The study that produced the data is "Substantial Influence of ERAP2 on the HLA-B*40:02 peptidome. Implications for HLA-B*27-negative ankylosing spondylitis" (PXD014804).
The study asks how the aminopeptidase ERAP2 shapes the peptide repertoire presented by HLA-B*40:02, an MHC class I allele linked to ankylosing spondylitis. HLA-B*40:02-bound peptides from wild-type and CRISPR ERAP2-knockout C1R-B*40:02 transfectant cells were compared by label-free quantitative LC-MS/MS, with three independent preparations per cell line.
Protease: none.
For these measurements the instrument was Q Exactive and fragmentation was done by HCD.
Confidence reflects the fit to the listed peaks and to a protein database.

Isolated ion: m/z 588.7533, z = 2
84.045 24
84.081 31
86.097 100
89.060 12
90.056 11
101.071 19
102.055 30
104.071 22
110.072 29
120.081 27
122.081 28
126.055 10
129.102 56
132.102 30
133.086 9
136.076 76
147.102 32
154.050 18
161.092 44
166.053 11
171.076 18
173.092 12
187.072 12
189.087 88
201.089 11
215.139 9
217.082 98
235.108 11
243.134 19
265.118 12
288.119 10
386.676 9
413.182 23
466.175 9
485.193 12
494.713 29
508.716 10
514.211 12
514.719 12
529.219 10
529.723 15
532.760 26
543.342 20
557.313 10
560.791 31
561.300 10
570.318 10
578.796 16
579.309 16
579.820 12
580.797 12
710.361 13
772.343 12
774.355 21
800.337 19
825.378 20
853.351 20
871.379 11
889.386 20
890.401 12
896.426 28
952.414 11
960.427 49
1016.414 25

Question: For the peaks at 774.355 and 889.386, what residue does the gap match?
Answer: A difference of 115.031 is observed; it matches aspartate (D), residue mass 115.027.

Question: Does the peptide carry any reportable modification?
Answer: Yes. To be listed: oxidation on M5.

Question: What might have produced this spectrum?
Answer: SEADM[+15.9949]RFYAA [99%]

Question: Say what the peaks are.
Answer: 84.045 Imm-E-H2O, 90.056 y1, 102.055 Imm-E, 120.081 Imm-F, 136.076 Imm-Y, 161.092 y2, 189.087 a2, 217.082 b2, 288.119 b3, 508.716 b8++, 710.361 y6-CH4SO, 774.355 y6, 853.351 b7, 871.379 y7-H2O, 889.386 y7, 896.426 y8-CH4SO, 952.414 b8-CH4SO, 960.427 y8, 1016.414 b8

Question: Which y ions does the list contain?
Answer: y1, y2, y6, y7 and y8.